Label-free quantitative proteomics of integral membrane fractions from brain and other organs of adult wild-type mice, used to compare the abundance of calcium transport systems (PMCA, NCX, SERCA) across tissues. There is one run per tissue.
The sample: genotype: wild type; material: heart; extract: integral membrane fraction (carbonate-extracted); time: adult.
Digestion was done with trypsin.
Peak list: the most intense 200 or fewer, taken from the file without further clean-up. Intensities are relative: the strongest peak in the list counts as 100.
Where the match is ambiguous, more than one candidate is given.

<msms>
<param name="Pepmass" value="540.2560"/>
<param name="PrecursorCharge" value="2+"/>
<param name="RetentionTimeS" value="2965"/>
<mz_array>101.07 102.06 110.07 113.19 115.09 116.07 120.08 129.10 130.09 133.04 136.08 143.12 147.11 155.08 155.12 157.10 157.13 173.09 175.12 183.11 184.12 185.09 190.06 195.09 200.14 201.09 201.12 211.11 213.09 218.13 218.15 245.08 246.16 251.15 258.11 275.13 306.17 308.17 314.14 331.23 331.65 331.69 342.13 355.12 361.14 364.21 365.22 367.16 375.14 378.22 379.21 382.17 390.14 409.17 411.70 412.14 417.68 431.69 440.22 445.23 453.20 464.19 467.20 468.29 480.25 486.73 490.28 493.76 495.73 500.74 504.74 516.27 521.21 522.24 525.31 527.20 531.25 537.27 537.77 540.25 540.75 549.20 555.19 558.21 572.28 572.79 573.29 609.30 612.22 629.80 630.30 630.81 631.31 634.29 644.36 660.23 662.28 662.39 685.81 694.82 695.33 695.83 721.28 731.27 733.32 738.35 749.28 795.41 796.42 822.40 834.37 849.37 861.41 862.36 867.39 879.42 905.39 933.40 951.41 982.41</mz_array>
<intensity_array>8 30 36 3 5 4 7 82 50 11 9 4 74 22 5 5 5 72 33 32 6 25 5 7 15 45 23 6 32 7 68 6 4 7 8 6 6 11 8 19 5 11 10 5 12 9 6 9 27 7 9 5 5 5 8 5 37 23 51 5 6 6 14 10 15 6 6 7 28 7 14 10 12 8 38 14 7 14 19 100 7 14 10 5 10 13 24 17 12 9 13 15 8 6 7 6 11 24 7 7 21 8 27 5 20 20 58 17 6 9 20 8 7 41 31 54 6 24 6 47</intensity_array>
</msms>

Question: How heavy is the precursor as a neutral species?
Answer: The expression (m/z − 1.00728) × 2 evaluates to 1078.497 Da.

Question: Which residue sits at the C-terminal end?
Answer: Lysine, written K.

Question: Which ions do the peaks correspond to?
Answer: y1 +K at 147.11, y2 +A at 218.15, y3 +L at 331.23, y4 +H at 468.29, y5 +G at 525.31, y6²⁺ +H at 331.69, y7 +C(+57.02) at 822.40, y7²⁺ at 411.70, y8 +G at 879.42, y8²⁺ at 440.22, y9²⁺ +E at 504.74, b2 +AE at 201.09, b3 +G at 258.11, b5 +C(+57.02)H at 555.19, b6 +G at 612.22, b7 +H at 749.28, b7²⁺ at 375.14, b8 +L at 862.36, b8²⁺ at 431.69, b9 +A at 933.40, b9²⁺ at 467.20, y1-H2O at 129.10, y1-NH3 at 130.09, y2-H2O at 200.14, y2-NH3 at 201.12, y9-H2O²⁺ at 495.73, b7-H2O at 731.27, a2 at 173.09, a5 at 527.20, a7 at 721.28, a8 at 834.37, precursor-H2O²⁺ at 531.25, precursor²⁺ at 540.25, internal-HG at 195.09, internal-HL at 251.15, internal-GHL at 308.17, internal-GC(+57.02)H at 355.12, internal-GHLA at 379.21, internal-GC(+57.02)HG at 412.14, internal-HGHL at 445.23, imm E at 102.06, imm H at 110.07, imm C(cam) at 133.04, precursor²⁺ iso1 at 540.75

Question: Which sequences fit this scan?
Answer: AEGC(+57.02)HGHLAK
How sure: very high, 99%